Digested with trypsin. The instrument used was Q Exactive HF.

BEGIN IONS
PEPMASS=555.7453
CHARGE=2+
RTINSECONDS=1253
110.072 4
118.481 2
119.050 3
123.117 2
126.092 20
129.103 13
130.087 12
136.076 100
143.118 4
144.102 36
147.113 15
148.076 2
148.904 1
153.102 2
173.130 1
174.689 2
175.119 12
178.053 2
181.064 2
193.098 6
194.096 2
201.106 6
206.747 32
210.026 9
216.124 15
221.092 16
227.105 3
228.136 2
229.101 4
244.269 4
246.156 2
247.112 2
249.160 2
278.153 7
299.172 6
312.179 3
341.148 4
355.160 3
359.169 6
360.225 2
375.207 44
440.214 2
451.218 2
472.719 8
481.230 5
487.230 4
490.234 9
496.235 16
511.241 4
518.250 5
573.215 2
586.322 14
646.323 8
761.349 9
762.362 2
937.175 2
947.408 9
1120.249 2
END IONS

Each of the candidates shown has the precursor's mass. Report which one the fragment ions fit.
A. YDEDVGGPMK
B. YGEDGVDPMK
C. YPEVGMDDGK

Candidate B: YGEDGVDPMK.

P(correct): 99%
Peaks accounted for:
  129.103 y1-H2O
  130.087 y1-NH3
  136.076 imm Y
  147.113 y1
  193.098 a2
  201.106 int PM-CO
  221.092 b2
  229.101 int PM
  278.153 y2
  375.207 y3
  490.234 y4
  646.323 y6
  761.349 y7
  947.408 y9